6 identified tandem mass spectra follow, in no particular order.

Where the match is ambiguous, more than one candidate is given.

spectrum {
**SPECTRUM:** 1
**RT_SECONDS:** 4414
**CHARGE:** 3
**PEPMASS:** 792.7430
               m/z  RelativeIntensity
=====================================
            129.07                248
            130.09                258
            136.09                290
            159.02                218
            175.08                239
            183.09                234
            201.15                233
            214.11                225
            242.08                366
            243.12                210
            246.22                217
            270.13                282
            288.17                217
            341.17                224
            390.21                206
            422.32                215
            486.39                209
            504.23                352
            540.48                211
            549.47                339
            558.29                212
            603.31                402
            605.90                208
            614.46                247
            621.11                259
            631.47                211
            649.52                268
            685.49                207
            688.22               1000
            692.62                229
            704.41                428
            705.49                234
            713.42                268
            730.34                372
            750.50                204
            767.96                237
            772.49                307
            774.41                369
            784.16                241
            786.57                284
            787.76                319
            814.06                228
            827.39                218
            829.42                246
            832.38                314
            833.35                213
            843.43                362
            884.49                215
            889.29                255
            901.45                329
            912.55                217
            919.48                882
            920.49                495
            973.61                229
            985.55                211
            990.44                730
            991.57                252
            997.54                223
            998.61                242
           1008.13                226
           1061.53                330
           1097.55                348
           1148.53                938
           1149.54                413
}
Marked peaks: 175.08 (y1 +R), 246.22 (y2 +A), 504.23 (y4 +EE), 603.31 (y5 +V), 704.41 (y6 +T), 832.38 (y7 +Q), 919.48 (y8 +S), 990.44 (y9 +A), 1061.53 (y10 +A), 1148.53 (y11 +S), 631.47 (y12(2+) +L), 242.08 (b2 +QL), 730.34 (b7), 843.43 (b8 +L), 558.29 (b11(2+) +GQS), 901.45 (y8-18), 985.55 (y20-18(2+)), 713.42 (b7-17), 1097.55 (b11-18), 549.47 (b11-18(2+)), 605.90 (b12-18(2+)), 649.52 (b13-18(2+)), 214.11 (a2), 705.49 (y6 iso1), 833.35 (y7 iso1), 920.49 (y8 iso1), 991.57 (y9 iso1), 1149.54 (y11 iso1)
Sequence: QLFGGQVLGQSLSAASQTVEEAR
Conf.: 99%
Lower-ranked matches: none
Molecular formula: C101H166N30O36
Error: -0.4 ppm
Bond coverage: 14 of 22
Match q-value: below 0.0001
Residues whose order the peaks leave open: Q1-L2, F3-V7, G9-S11

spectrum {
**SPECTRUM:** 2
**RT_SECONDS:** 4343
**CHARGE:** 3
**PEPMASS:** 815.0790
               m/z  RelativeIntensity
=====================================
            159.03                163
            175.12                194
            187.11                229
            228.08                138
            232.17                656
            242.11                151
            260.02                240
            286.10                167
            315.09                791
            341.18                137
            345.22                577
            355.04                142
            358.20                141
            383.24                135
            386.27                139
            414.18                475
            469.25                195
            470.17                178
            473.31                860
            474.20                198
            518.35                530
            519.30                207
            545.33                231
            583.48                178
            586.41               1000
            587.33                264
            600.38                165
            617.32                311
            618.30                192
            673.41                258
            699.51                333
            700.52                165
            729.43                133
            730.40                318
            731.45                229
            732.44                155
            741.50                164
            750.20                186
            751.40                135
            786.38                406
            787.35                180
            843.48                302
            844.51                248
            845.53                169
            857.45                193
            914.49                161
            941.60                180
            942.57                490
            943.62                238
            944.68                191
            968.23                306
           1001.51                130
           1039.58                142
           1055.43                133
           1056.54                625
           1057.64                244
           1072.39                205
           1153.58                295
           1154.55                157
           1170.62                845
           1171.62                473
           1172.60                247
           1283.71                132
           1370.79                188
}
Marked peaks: 175.12 (y1 +R), 232.17 (y2 +G), 345.22 (y3 +L), 473.31 (y4 +Q), 586.41 (y5 +L), 699.51 (y6 +L), 942.57 (y8 +EN), 1056.54 (y9 +N), 1170.62 (y10 +N), 1283.71 (y11 +I), 1370.79 (y12 +S), 187.11 (b2 +GE), 315.09 (b3 +Q), 414.18 (b4 +V), 545.33 (b5 +M), 673.41 (b6 +Q), 786.38 (b7 +I), 857.45 (b8 +A), 1039.58 (y9-17), 1153.58 (y10-17), 741.50 (y13-18(2+)), 1055.43 (b10-18), 159.03 (a2), 474.20 (y4 iso1), 587.33 (y5 iso1), 700.52 (y6 iso1), 787.35 (b7 iso1), 943.62 (y8 iso1), 1057.64 (y9 iso1), 1154.55 (y10-17 iso1), 1171.62 (y10 iso1)
Sequence: GEQVMQIASESINNENLLQLGR
Conf.: 99%
Lower-ranked matches: none
Molecular formula: C101H171N31O37S
Error: -0.9 ppm
Bond coverage: 18 of 21
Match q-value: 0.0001
Residues whose order the peaks leave open: G1-E2, S9-E10, E15-N16

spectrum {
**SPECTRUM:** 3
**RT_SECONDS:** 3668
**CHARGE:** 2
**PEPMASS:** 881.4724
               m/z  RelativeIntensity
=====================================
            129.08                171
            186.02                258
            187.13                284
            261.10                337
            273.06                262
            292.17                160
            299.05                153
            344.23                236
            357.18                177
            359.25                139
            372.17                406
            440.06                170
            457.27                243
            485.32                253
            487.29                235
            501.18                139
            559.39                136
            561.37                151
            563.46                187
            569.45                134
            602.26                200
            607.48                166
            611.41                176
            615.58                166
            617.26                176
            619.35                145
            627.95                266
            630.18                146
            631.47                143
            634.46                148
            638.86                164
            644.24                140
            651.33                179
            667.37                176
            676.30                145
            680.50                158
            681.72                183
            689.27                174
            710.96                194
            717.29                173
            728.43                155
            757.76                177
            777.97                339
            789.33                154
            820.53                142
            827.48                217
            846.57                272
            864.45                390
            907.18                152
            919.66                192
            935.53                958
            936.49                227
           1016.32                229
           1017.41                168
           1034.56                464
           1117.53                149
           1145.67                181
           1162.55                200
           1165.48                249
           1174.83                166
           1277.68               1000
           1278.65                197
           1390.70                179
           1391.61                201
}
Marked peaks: 359.25 (y3 +LVK), 487.29 (y5 +GA), 717.29 (y7 +TE), 864.45 (y8 +F), 935.53 (y9 +A), 1034.56 (y10 +V), 1162.55 (y11 +Q), 1277.68 (y12 +D), 1390.70 (y13 +I), 187.13 (b2 +VS), 372.17 (b4 +GQ), 485.32 (b5 +I), 728.43 (b7 +DQ), 827.48 (b8 +V), 129.08 (y1-18), 344.23 (a4), 457.27 (a5), 936.49 (y9 iso1), 1278.65 (y12 iso1)
Sequence: VSGQIDQVAFTEGALVK
Conf.: 99%
Lower-ranked matches: none
Molecular formula: C78H128N20O26
Error: -0.4 ppm
Bond coverage: 10 of 16
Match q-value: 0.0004
Residues whose order the peaks leave open: V1-S2, G3-Q4, T11-E12, G13-A14, L15-K17

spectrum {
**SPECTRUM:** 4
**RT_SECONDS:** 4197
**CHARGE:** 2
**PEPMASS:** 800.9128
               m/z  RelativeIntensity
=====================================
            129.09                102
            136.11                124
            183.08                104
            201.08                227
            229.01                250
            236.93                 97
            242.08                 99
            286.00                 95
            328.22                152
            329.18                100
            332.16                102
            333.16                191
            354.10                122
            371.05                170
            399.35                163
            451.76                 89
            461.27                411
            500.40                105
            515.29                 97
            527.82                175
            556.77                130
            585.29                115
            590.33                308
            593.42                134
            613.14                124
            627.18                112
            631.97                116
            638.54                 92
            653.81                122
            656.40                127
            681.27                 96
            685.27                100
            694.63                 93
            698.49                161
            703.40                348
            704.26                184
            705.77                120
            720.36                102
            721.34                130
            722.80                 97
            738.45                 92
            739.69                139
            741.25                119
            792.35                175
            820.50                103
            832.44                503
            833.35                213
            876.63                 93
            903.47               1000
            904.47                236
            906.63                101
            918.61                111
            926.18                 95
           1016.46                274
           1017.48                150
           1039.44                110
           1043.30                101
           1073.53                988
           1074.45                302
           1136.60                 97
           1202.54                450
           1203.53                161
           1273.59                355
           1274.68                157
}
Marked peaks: 461.27 (y5), 590.33 (y6 +E), 703.40 (y7 +L), 832.44 (y8 +E), 903.47 (y9 +A), 1016.46 (y10 +L), 1073.53 (y11 +G), 1202.54 (y12 +E), 1273.59 (y13 +A), 229.01 (b2 +LD), 328.22 (b3 +V), 399.35 (b4 +A), 585.29 (b6 +EG), 698.49 (b7 +L), 201.08 (a2), 704.26 (y7 iso1), 833.35 (y8 iso1), 904.47 (y9 iso1), 1017.48 (y10 iso1), 1074.45 (y11 iso1), 1203.53 (y12 iso1), 1274.68 (y13 iso1)
Sequence: LDVAEGLAELEGSAAR
Conf.: 99%
Lower-ranked matches: none
Molecular formula: C67H113N19O26
Error: +0.4 ppm
Bond coverage: 10 of 15
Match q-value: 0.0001
Residues whose order the peaks leave open: L1-D2, G12-R16

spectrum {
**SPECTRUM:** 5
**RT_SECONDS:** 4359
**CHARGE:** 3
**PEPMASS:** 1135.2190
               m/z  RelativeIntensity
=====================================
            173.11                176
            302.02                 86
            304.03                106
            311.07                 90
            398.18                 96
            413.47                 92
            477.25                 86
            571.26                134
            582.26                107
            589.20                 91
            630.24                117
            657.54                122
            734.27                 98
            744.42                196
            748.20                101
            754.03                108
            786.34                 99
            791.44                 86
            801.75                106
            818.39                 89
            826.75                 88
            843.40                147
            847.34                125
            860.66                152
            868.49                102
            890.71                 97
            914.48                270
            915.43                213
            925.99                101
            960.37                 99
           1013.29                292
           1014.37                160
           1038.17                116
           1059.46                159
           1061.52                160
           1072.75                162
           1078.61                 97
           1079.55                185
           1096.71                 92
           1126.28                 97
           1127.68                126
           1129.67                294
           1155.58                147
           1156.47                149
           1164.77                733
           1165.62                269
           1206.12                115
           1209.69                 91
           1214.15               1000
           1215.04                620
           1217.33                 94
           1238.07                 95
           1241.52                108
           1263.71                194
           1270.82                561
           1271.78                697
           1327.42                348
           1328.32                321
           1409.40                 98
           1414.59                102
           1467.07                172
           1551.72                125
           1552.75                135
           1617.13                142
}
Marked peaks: 304.03 (y2 +ER), 630.24 (y5 +PND), 744.42 (y6 +N), 843.40 (y7 +V), 914.48 (y8 +A), 1013.29 (y9 +V), 1155.58 (y11 +AA), 1078.61 (y20(2+)), 1164.77 (y22(2+) +AT), 1214.15 (y23(2+) +V), 1551.72 (y29(2+)), 173.11 (b2 +TA), 302.02 (b3 +E), 571.26 (b6-17), 734.27 (b7-17), 847.34 (b8-17), 960.37 (b9-17), 1270.82 (y24(2+) or y12), 1327.42 (y25(2+) or y13), 1014.37 (y9 iso1)
Sequence: TAEGNDYLIVATTRPETMLGDAAVAVNPNDER
Conf.: 99%
Lower-ranked matches: none
Molecular formula: C143H231N41O53S
Error: -0.3 ppm
Bond coverage: 12 of 31
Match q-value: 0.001
Residues whose order the peaks leave open: T1-A2, G4-I9, A11-T12, T13-D21, P28-D30, E31-R32

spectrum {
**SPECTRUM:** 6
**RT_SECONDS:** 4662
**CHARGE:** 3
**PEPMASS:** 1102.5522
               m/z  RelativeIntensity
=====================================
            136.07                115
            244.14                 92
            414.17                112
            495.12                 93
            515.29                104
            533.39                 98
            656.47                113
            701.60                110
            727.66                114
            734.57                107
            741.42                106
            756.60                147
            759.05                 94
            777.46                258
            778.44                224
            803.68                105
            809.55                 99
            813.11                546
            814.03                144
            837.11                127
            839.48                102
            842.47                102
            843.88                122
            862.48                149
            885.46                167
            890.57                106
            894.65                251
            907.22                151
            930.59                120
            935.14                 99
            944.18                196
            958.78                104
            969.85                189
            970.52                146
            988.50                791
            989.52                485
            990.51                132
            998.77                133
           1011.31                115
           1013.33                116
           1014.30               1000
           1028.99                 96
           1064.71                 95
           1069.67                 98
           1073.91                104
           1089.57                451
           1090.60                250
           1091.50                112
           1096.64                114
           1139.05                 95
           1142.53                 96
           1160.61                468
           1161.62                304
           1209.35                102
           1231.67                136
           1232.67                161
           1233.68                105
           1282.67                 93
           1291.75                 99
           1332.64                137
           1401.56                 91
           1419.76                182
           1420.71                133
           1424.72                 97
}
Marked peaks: 778.44 (y7), 988.50 (y9 +PI), 1089.57 (y10 +T), 1160.61 (y11 +A), 1231.67 (y12 +A), 1332.64 (y13 +T), 1419.76 (y14 +S), 1209.35 (y23(2+)), 414.17 (b5), 515.29 (b6 +T), 656.47 (b14(2+)), 1424.72 (b15 +I), 777.46 (b16(2+) +E), 813.11 (b17(2+) +A), 894.65 (b18(2+) +Y), 944.18 (b19(2+) +V), 970.52 (y9-18), 885.46 (b18-18(2+)), 935.14 (b19-18(2+)), 1028.99 (b21-18(2+)), 1064.71 (b22-18(2+)), 244.14 (a3), 1096.64 (p-18(3+)), 136.07 (Y immonium), 989.52 (y9 iso1), 1090.60 (y10 iso1), 1161.62 (y11 iso1), 1420.71 (y14 iso1)
Sequence: GLTAATGMDALTHAIEAYVSTAATPITDAC[+57.0215]AIK
Conf.: 90%
Lower-ranked matches: none
Molecular formula: C142H233N37O49S2
Error: +0.9 ppm
Bond coverage: 15 of 32
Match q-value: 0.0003
Residues whose order the peaks leave open: G1-A5, G7-A10, L11-A14, P25-I26, T27-K33

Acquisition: Proteolysis was carried out with trypsin. Instrument and fragmentation method: Orbitrap Fusion, HCD. Fragment tolerance: 0.5 m/z.